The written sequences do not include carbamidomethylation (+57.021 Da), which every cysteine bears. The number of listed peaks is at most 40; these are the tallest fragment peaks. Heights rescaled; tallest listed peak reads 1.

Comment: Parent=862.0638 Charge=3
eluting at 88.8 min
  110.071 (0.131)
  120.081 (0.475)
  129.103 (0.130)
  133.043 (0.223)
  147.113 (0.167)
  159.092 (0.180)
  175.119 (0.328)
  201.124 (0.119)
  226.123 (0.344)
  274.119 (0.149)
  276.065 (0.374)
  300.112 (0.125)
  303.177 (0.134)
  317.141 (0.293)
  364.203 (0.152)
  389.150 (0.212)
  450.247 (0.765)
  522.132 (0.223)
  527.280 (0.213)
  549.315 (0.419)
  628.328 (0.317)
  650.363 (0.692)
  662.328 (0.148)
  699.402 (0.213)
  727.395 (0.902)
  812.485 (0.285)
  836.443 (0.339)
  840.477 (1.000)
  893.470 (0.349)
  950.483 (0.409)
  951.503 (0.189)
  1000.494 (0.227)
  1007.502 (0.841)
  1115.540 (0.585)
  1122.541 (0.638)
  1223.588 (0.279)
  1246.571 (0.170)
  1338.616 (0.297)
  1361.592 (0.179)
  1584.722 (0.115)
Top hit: CRPLTVLCDMDTDGGGWTVFQR (almost certain, 99%)
Chemical formula: C109H170N32O35S3; Error: +1.1 ppm; Share of listed intensity explained: 90%; Bond coverage: 19 of 21; Order taken from the database: C1-R2, P3-L4
Labelled peaks:
  110.071 (0.131) = ?
  120.081 (0.475) = imm(F)
  129.103 (0.130) = ?
  133.043 (0.223) = a1
  147.113 (0.167) = ?
  159.092 (0.180) = imm(W)
  175.119 (0.328) = y1
  201.124 (0.119) = internal TV
  226.123 (0.344) = ?
  274.119 (0.149) = ?
  276.065 (0.374) = internal CD
  300.112 (0.125) = b2-NH3
  303.177 (0.134) = y2
  317.141 (0.293) = b2
  364.203 (0.152) = b6 2+
  389.150 (0.212) = internal LCD
  450.247 (0.765) = y3
  522.132 (0.223) = internal CDMD
  527.280 (0.213) = b4
  549.315 (0.419) = y4
  628.328 (0.317) = b5
  650.363 (0.692) = y5
  662.328 (0.148) = ?
  699.402 (0.213) = a6
  727.395 (0.902) = b6
  812.485 (0.285) = a7
  836.443 (0.339) = y6
  840.477 (1.000) = b7
  893.470 (0.349) = y7
  950.483 (0.409) = y8
  951.503 (0.189) = ?
  1000.494 (0.227) = b8
  1007.502 (0.841) = y9
  1115.540 (0.585) = b9
  1122.541 (0.638) = y10
  1223.588 (0.279) = y11
  1246.571 (0.170) = b10
  1338.616 (0.297) = y12
  1361.592 (0.179) = b11
  1584.722 (0.115) = ?

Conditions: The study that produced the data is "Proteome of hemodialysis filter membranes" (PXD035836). The origin of the sample is Homo sapiens. The sample: material: hemodialysis membrane eluate; clinical group: end stage renal disease; treatment: hemodialysis; extract: chaotropic buffer elution; time: day 5; method: Orbitrap Exploris 480 with FAIMS. The peptides come from proteins digested with trypsin. Fragmentation by HCD.